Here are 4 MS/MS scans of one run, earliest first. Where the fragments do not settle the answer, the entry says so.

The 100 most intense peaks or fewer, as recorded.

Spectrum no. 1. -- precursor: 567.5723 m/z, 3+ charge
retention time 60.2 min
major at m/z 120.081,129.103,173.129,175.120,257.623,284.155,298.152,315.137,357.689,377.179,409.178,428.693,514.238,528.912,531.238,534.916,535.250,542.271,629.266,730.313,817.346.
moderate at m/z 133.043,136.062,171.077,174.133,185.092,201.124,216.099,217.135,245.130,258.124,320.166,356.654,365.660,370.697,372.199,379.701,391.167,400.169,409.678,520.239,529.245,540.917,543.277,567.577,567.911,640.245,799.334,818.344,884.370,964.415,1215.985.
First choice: SQRTS(ph)PFSTDHSDR
Certainty: 80%
Other possibilities: SQRT(ph)SPFSTDHSDR (confidence 15%)
The doubt is over which residue is modified.
Protein: Nuclear receptor domain-containing protein (CELE_T05B9.1, Q22215)
Location: 232-245
Observed mass: 1699.695 Da
Annotated peaks (best match):
* 542.27 = b5-H3PO4
* 514.24 = y4
* 730.31 = y6
* 817.35 = y7
* 257.62 = y4^2+
* 175.12 = y1
* 377.18 = y3
* 534.92 = prec-H3PO4^3+
* 629.27 = y5
* 409.18 = y7^2+
* 535.25 = prec-H3PO4^3+ M+1
* 120.08 = Imm-F
* 531.24 = y9^2+
* 315.14 = y5^2+
* 365.66 = y6^2+
* 567.58 = prec^3+
* 818.34 = y7 M+1
* 320.17 = b6-H3PO4^2+
* 567.91 = prec^3+ M+1
* 217.14 = internal PF-CO
* 799.33 = y7-H2O
* 372.20 = b3
* 258.12 = y4^2+ M+1
* 964.42 = y8
* 640.25 = b5
* 884.37 = b7
* 400.17 = y7-H2O^2+
* 356.65 = y6-H2O^2+
* 543.28 = b5-H3PO4 M+1
* 409.68 = y7^2+ M+1
* 245.13 = internal PF
* 216.10 = b2

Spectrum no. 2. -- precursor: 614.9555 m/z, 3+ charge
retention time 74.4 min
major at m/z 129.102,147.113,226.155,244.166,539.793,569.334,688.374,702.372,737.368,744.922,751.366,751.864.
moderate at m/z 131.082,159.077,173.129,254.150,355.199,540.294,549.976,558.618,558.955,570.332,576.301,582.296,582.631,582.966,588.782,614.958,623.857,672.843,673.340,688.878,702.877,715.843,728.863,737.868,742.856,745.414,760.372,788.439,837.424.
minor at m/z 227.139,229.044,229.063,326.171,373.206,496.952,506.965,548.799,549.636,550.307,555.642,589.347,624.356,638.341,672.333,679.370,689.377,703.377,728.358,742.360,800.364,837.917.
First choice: ASIES(ph)LNRRS(ph)PVEPK
Certainty: 99%
Mods: phosphorylation on S5 and phosphorylation on S10
Error: +0.5 ppm
Share of listed intensity explained: 58%
Protein: AO13 ankyrin (unc-44, Q17343)
Location: 6063-6077
Observed mass: 1841.845 Da
Annotated peaks:
* 244.17 = y2
* 751.37 = b13-H3PO4^2+
* 226.16 = y2-H2O
* 737.37 = y12-H3PO4^2+
* 129.10 = y1-H2O
* 147.11 = y1
* 569.33 = y5
* 751.86 = b13-H3PO4^2+ M+1
* 582.30 = prec-H3PO4^3+
* 131.08 = a2
* 159.08 = b2
* 672.84 = y11-H3PO4^2+
* 737.87 = y12-H3PO4^2+ M+1
* 582.63 = prec-H3PO4^3+ M+1
* 588.78 = b10-H3PO4^2+
* 355.20 = y3-H2O
* 614.96 = prec^3+
* 254.15 = b3-H2O
* 582.97 = prec-H3PO4^3+ M+2
* 673.34 = y11-H3PO4^2+ M+1
* 570.33 = y5 M+1
* 837.42 = y14-H3PO4^2+
* 589.35 = y10-H3PO4^2+
* 800.36 = b13^2+
* 638.34 = y10^2+
* 373.21 = y3
* 326.17 = internal PVE
* 227.14 = y2-NH3

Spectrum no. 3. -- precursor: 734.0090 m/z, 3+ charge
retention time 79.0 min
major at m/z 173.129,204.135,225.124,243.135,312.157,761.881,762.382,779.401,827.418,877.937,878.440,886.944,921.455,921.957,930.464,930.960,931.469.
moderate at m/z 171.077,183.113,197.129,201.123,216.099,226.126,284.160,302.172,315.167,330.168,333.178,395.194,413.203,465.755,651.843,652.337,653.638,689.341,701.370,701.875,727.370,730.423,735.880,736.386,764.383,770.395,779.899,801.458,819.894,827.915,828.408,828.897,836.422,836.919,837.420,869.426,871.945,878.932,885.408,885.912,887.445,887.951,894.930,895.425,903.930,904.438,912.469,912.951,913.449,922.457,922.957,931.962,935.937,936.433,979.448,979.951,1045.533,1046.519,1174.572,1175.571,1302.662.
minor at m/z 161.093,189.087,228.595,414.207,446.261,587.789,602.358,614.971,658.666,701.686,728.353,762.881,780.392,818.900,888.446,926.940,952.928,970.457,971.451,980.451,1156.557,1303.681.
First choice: (ac)-SLSTNSS(ph)VKEDEAQRIEGK
Certainty: 95%
Mods: acetylation on the N-terminus and phosphorylation on S7
Error: -0.2 ppm
Share of listed intensity explained: 64%
Protein: Protein kinase C-like 2 (pkc-2, P90980)
Location: 2-20
Observed mass: 2199.005 Da
Annotated peaks:
* 225.12 = b2-H2O
* 930.46 = y17-H3PO4^2+
* 930.96 = y17-H3PO4^2+ M+1
* 204.14 = y2
* 243.14 = b2
* 886.94 = y16-H3PO4^2+
* 312.16 = b3-H2O
* 931.47 = y17-H3PO4^2+ M+2
* 779.40 = y14-H3PO4^2+
* 173.13 = internal LS-CO
* 413.20 = b4-H2O
* 1174.57 = y10
* 979.45 = y17^2+
* 979.95 = y17^2+ M+1
* 887.45 = y16-H3PO4^2+ M+1
* 330.17 = b3
* 836.42 = y15-H3PO4^2+
* 651.84 = y11^2+
* 701.37 = y12^2+
* 735.88 = y13-H3PO4^2+
* 836.92 = y15-H3PO4^2+ M+1
* 201.12 = internal LS
* 779.90 = y14-H3PO4^2+ M+1
* 736.39 = y13-H3PO4^2+ M+1
* 887.95 = y16-H3PO4^2+ M+2
* 1045.53 = y9
* 936.43 = y16^2+ M+1
* 465.76 = y8^2+
* 1302.66 = y11
* 935.94 = y16^2+
* 701.88 = y12^2+ M+1
* 226.13 = b2-H2O M+1
* 171.08 = internal ST-H2O
* 801.46 = y7
* 302.17 = a3
* 828.90 = b15-H3PO4^2+
* 730.42 = y6
* 885.91 = y15^2+ M+1
* 885.41 = y15^2+
* 315.17 = y3-H2O
* 333.18 = y3
* 183.11 = internal LS-H2O
* 216.10 = internal TN
* 1175.57 = y10 M+1
* 837.42 = y15-H3PO4^2+ M+2
* 161.09 = internal ST-CO
* 1156.56 = y10-H2O
* 189.09 = internal ST
* 446.26 = y4
* 414.21 = b4-H2O M+1
* 587.79 = y10^2+
* 888.45 = y16-H3PO4^2+ M+3
* 980.45 = y17^2+ M+2
* 602.36 = y5
* 970.46 = y17-H2O^2+
* 926.94 = y16-H2O^2+

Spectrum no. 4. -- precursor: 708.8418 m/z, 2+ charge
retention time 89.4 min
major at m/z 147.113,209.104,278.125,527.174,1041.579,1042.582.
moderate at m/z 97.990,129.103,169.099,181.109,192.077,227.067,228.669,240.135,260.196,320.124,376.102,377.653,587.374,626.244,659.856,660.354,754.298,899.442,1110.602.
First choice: AHS(ph)PEIDVEVIK
Certainty: 90%
Mods: phosphorylation on S3
Error: -0.5 ppm
Share of listed intensity explained: 67%
Protein: MATH domain-containing protein (CELE_F30F8.5, A5JYV7)
Location: 23-34
Observed mass: 1415.669 Da
Annotated peaks:
* 209.10 = b2
* 1041.58 = y9
* 278.13 = b3-H3PO4
* 1042.58 = y9 M+1
* 147.11 = y1
* 129.10 = y1-H2O
* 660.35 = prec-H3PO4^2+ M+1
* 260.20 = y2
* 181.11 = a2
* 376.10 = b3
* 587.37 = y5
* 659.86 = prec-H3PO4^2+
* 1110.60 = y10-H3PO4

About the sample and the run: The sample originates from Caenorhabditis elegans. Recorded for this sample: material: whole animals, neuronal proteins labelled by TurboID; genotype: pan-neuronal pkc-1(A160E) gain of function; pan-neuronal TurboID; time: young adult; extract: streptavidin-enriched proteins, phosphopeptides. Cleaved with trypsin. The instrument in this experiment was Q Exactive HF; ions were fragmented by HCD.